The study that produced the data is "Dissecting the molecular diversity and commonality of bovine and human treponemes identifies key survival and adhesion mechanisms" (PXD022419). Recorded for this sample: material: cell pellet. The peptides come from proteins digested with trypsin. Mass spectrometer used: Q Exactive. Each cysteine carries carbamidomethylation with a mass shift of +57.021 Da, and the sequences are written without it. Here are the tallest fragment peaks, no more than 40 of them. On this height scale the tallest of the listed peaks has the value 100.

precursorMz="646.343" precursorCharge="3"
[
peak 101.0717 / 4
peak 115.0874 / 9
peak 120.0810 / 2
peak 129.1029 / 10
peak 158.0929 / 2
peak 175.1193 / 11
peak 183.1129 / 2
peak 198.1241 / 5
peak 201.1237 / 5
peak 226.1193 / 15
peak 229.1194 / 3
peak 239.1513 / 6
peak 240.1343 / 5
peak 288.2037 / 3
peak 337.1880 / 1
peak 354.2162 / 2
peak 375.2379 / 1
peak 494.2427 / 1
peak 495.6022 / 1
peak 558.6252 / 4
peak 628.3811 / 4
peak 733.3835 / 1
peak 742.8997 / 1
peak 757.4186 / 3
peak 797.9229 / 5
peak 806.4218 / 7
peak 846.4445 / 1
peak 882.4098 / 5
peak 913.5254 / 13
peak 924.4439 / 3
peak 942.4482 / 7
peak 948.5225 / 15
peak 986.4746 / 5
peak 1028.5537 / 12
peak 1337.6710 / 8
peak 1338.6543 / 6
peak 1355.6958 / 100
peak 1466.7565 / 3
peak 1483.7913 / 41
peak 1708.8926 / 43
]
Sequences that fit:
1) IDPQKPTEDREGPVSLR	0.99
Molecular formula: C82H137N25O29; Monoisotopic mass: 1936.0014 Da; Bonds covered: 11 of 16; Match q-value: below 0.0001; Source protein: Uncharacterized protein (HMPREF9195_00692, A0AA87TGZ4); Measured neutral mass: 1936.007 Da; Order taken from the database: I1-D2, P6-E8, G12-V14
Ions assigned:
101.0717  immonium Q
158.0929  y1-NH3
175.1193  y1
198.1241  int. PQ-CO
201.1237  a2
226.1193  int. PQ
229.1194  b2
288.2037  y2
354.2162  int. PQK
375.2379  y3
628.3811  y6
757.4186  y7
797.9229  y14-NH3(2+)
806.4218  y14(2+)
846.4445  y15-NH3(2+)
913.5254  y8
1028.5537  y9
1337.6710  y12-H2O
1355.6958  y12
1466.7565  y13-NH3
1483.7913  y13
1708.8926  y15